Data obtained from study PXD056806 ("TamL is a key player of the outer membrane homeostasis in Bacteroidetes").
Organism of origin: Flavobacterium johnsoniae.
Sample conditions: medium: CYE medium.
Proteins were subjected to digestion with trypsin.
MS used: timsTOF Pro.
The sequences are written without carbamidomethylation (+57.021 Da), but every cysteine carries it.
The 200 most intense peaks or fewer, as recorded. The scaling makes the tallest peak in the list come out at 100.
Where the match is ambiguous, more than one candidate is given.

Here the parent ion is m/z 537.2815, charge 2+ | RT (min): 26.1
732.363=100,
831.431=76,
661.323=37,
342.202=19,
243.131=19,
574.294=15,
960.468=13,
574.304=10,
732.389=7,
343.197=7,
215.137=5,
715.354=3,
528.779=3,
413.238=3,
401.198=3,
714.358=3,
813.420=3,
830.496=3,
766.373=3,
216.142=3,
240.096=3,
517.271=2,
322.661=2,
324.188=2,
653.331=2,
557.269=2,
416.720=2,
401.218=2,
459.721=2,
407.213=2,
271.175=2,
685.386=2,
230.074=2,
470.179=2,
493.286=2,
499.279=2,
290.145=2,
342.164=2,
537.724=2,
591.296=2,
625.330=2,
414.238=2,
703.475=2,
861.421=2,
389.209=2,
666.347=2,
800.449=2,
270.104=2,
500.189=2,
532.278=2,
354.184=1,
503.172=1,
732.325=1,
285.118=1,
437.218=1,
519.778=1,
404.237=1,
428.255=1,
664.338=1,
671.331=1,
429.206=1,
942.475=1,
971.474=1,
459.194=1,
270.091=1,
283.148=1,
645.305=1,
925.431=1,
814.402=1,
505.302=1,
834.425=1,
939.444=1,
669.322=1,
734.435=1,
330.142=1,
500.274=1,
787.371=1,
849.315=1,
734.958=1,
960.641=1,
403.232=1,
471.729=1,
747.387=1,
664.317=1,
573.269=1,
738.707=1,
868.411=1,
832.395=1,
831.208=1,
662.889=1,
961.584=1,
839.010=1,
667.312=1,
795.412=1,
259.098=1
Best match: LEVASGNIDR [99%]
Elemental formula: C44H76N14O17 | Theoretical neutral mass: 1072.5513 Da | Matched intensity: 72% | Backbone bonds with an ion: 8 of 9 | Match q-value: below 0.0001 | Observed mass: 1072.548 Da
Ions assigned:
ion	m/z
y7	732.36
y8	831.43
y6	661.32
b3	342.20
b2	243.13
y5	574.29
y9	960.47
a2	215.14
b4	413.24
y7-H2O	714.36
y8-H2O	813.42
y4	517.27
b3-H2O	324.19
b7-H2O	653.33
y5-NH3	557.27
y8-H2O^2	407.21
y2	290.15
b4+i	414.24
b7	671.33
y9-H2O	942.48
y8-NH3	814.40
int ASGN	330.14
b5	500.27
y3	403.23
y9-H2O^2	471.73